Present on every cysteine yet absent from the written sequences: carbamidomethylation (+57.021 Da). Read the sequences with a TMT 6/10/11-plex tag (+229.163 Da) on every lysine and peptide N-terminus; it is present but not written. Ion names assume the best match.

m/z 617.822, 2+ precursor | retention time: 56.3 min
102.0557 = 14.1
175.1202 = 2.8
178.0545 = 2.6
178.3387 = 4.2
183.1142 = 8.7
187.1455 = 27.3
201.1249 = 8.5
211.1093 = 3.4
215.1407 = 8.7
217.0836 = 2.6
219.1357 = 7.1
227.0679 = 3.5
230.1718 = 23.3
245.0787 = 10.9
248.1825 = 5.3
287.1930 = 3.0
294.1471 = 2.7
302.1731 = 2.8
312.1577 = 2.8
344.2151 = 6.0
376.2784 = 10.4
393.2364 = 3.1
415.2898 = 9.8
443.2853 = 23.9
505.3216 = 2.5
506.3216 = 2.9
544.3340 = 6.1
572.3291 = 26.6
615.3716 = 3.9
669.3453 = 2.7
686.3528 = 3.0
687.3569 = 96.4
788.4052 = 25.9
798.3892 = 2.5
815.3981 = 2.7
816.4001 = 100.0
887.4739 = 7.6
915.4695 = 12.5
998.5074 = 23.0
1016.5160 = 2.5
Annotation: 816.40 -> b6 | 687.36 -> b5 | 187.15 -> int. TL-CO | 572.33 -> b4 | 788.41 -> a6 | 443.29 -> b3 | 230.17 -> whole tag | 998.51 -> b8-H2O | 102.06 -> immonium E | 915.47 -> b7 | 245.08 -> int. ED | 415.29 -> a3 | 215.14 -> int. TL | 201.12 -> y2-H2O | 887.47 -> a7 | 219.14 -> y2 | 544.33 -> a4 | 344.22 -> b2 | 227.07 -> int. ED-H2O | 287.19 -> b1 | 302.17 -> y3-H2O | 669.35 -> b5-H2O | 217.08 -> int. ED-CO | 798.39 -> b6-H2O | 1016.52 -> b8
Top candidate: GGVEDEVTLS
Confidence: 99%
PTMs: only the fixed ones; Chemical formula: C49[13C]4H88N11[15N]O21; Calculated monoisotopic mass: 1233.6292 Da; Matched intensity: 88%; Backbone bonds with an ion: 8 of 9; Observed mass: 1233.629 Da; Specificity: one end was not made by the enzyme

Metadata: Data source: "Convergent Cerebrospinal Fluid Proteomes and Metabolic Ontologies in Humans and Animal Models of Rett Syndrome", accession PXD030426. Species listed for the study: Homo sapiens and Rattus norvegicus. Proteins were subjected to digestion with trypsin. The fragmentation method was HCD, and the measurements were made on Orbitrap Fusion Lumos.